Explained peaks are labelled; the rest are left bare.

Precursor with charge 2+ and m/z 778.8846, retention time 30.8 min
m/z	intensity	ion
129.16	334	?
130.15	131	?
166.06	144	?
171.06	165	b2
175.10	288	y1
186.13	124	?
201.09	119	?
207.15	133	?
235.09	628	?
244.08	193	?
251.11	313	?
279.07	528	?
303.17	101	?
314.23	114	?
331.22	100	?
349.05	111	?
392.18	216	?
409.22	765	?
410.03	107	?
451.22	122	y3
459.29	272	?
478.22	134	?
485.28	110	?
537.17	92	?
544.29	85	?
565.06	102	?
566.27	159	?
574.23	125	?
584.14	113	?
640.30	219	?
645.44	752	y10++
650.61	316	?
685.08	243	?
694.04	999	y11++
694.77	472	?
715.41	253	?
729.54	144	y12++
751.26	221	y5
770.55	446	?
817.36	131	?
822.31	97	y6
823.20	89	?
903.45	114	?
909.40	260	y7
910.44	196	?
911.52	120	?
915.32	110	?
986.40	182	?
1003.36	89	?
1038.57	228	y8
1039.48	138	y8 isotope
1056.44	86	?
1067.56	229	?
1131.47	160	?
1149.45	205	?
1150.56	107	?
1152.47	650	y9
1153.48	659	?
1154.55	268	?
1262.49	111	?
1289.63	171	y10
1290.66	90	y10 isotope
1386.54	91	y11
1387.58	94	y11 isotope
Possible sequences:
- VAPHNESAWNYLR [99%]
Monoisotopic mass: 1555.7532 Da; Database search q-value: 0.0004; Order taken from the database: W9-N10, Y11-L12

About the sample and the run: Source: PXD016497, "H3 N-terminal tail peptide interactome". Taxon: Xenopus laevis. The study asks why the histone variant H3.3, and in particular its serine 31, is required for Xenopus gastrulation. Biotinylated H3.3 N-terminal tail peptides (wild type, S31A, phospho-mimic S31D) were used as baits in pull-downs from interphase or mitotic Xenopus egg extracts to identify proteins attracted or repelled by the S31 change. Experimental condition: material: egg extract; extract: biotinylated H3.3 N-terminal tail peptide pull-down, streptavidin beads. Protease for the digest: trypsin. For these measurements the instrument was Orbitrap Fusion and fragmentation was done by HCD. Fragment masses are of low resolution, good to about 0.5 m/z.